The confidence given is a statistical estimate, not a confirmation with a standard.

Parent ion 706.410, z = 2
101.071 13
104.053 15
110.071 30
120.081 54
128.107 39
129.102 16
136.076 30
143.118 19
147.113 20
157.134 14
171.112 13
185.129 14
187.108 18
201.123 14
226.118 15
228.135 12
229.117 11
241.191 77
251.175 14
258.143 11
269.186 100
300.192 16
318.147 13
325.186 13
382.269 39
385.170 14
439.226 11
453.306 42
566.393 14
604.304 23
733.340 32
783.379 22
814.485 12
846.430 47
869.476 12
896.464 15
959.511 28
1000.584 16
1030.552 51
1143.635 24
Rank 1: [Acetyl]-LLIALLESNQQK
Probability correct: 99%
Share of listed intensity explained: 62% | Protein match: Serine--tRNA ligase, mitochondrial (SARS2, Q9NP81) | Location: 460-471 | Observed mass: 1410.805 Da | Stretches of unproven order: L1-L2, S8-Q11
Identified fragments: 101.07 Imm-Q | 128.11 a(1) | 129.10 y(1)-H2O | 147.11 y(1) | 157.13 int. IA-CO | 185.13 int. IA | 241.19 a(2) | 251.18 b(2)-H2O | 258.14 y(2)-NH3 | 269.19 b(2) | 382.27 b(3) | 453.31 b(4) | 566.39 b(5) | 604.30 y(5) | 733.34 y(6) | 846.43 y(7) | 959.51 y(8) | 1030.55 y(9) | 1143.64 y(10)

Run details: Organism(s): Homo sapiens. The sample: strain: OVISE; material: cultured cells; genotype: ARID1A mutant with tet-inducible wild-type ARID1A; treatment: doxycycline (ARID1A induction); dose: 1 µg/ml; time: 96 h; medium: RPMI 1640 with 10% fetal calf serum. The protease here was trypsin. Fragmented using HCD.